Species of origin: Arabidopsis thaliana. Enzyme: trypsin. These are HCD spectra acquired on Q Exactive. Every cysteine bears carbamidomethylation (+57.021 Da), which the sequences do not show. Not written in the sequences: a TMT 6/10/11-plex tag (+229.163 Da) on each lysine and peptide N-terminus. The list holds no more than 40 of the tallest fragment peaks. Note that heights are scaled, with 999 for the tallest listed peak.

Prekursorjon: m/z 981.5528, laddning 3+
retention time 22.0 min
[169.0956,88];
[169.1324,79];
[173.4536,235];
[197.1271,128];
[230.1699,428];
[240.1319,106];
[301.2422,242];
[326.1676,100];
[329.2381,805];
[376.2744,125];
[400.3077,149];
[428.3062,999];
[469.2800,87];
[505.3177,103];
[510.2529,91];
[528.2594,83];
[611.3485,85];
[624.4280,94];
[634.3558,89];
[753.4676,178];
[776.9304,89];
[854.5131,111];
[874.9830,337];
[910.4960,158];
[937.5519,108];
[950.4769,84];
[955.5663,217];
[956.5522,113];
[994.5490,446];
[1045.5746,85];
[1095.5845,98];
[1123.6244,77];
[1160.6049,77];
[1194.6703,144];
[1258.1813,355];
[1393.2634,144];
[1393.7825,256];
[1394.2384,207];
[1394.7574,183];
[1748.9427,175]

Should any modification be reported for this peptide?
No reportable modification.

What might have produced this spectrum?
1) VVPVETTPAAPVTTETKEEEK - 99%

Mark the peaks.
b2 428.3062
b1 329.2381
y14²⁺ 994.5490
cleaved tag 230.1699
y19²⁺ 1258.1813
y11²⁺ 874.9830
a1 301.2422
b7 955.5663
b5 753.4676
y11 1748.9427
y12²⁺ 910.4960
a2 400.3077
b10 1194.6703
int. VP 197.1271
y1 376.2744
b6 854.5131
b7-H2O 937.5519
int. PAA 240.1319
y2 505.3177
int. PVE 326.1676
y16²⁺ 1095.5845
b4 624.4280
y3 634.3558
y9²⁺ 776.9304
int. PA 169.0956
y6²⁺ 611.3485
int. VP-CO 169.1324